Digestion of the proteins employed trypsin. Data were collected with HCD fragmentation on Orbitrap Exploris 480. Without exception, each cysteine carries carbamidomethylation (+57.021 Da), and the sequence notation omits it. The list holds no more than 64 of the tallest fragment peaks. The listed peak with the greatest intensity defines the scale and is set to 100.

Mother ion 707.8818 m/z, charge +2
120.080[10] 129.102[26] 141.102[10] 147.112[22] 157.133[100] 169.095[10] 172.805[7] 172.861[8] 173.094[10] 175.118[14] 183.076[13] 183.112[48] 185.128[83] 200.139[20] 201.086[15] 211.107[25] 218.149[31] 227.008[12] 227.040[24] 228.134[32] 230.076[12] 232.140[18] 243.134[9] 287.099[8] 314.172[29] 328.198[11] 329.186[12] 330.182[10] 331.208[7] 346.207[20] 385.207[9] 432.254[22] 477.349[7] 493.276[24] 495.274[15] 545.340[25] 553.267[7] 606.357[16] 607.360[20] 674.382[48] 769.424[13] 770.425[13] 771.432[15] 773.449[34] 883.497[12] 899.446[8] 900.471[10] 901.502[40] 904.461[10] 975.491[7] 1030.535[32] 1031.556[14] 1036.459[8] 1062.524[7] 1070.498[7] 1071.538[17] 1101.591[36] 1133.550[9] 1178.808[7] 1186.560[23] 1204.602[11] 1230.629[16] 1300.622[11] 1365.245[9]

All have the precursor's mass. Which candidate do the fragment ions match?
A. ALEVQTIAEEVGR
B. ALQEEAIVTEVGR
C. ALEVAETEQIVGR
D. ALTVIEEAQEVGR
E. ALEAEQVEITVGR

Candidate E. The b and y ion matches total 7 for A, 6 for B, 7 for C, 7 for D and 13 for E.

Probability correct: 99%
Fragment ions:
| m/z | ion |
|---|---|
| 157.13 | a2+ |
| 185.13 | b2+ |
| 674.38 | y6+ |
| 901.50 | y8+ |
| 1101.59 | y10+ |
| 773.45 | y7+ |
| 314.17 | b3+ |
| 545.34 | y5+ |
| 432.25 | y4+ |
| 232.14 | y2+ |
| 1230.63 | y11+ |
| 201.09 | EA internal |
| 175.12 | y1+ |
| 183.08 | EA-H2O internal |
| 883.50 | y8-H2O+ |
| 243.13 | LE internal |
| 385.21 | b4+ |
| 331.21 | y3+ |
Likely also present: LNDGNEYLFQAK/2 at m/z 706.35, with y1+ 147.11, y2+ 218.15, b2+ 228.13, y3+ 346.21, y4+ 493.28, y5+ 606.36, y6+ 769.42